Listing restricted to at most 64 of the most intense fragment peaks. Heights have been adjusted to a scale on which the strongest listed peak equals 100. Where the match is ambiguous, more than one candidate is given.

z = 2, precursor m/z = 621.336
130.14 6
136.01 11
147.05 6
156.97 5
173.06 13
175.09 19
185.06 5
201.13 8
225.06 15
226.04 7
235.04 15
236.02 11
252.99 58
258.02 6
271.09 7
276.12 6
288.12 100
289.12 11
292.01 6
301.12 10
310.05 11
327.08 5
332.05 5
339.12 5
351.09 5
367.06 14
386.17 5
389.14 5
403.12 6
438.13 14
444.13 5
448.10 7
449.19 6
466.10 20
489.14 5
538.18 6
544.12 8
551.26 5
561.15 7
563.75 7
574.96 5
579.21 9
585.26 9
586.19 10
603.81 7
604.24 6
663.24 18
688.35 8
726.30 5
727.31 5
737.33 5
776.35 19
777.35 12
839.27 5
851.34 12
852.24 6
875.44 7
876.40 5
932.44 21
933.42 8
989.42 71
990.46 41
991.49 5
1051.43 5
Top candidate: DHGGVIFLDLR
Estimated confidence: 99%
Formula: C56H88N16O16
Backbone bonds with an ion: 10 of 10
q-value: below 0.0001
Source protein: Aspartate--tRNA(Asp/Asn) ligase (aspS, Q112K0)
Taxon: Trichodesmium erythraeum
Annotation:
130.14 6 ?
136.01 11 ?
147.05 6 ?
156.97 5 y1-H2O+
173.06 13 ?
175.09 19 y1+
185.06 5 ?
201.13 8 ?
225.06 15 a2+
226.04 7 ?
235.04 15 b2-H2O+
236.02 11 ?
252.99 58 b2+
258.02 6 ?
271.09 7 y2-NH3+
276.12 6 ?
288.12 100 y2+
289.12 11 ?
292.01 6 b3-H2O+
301.12 10 ?
310.05 11 b3+
327.08 5 ?
332.05 5 y5++
339.12 5 a4+
351.09 5 ?
367.06 14 b4+
386.17 5 y3-NH3+
389.14 5 ?
403.12 6 y3+
438.13 14 a5+ or y7++
444.13 5 ?
448.10 7 b5-H2O+
449.19 6 ?
466.10 20 b5+
489.14 5 ?
538.18 6 ?
544.12 8 ?
551.26 5 a6+
561.15 7 b6-H2O+
563.75 7 y10++
574.96 5 ?
579.21 9 b6+
585.26 9 ?
586.19 10 ?
603.81 7 ?
604.24 6 ?
663.24 18 y5+
688.35 8 ?
726.30 5 b7+
727.31 5 ?
737.33 5 ?
776.35 19 y6+
777.35 12 y6+ isotope
839.27 5 b8+
851.34 12 ?
852.24 6 ?
875.44 7 y7+
876.40 5 y7+ isotope
932.44 21 y8+
933.42 8 y8+ isotope
989.42 71 y9+
990.46 41 y9+ isotope
991.49 5 ?
1051.43 5 ?

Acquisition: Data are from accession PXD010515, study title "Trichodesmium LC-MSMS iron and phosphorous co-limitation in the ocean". The sample derives from Trichodesmium erythraeum IMS101. The sample: strain: IMS101. Proteins were cut into peptides with trypsin. Measured on Orbitrap Fusion. Low-resolution MS/MS; allow 0.5 m/z on fragment masses.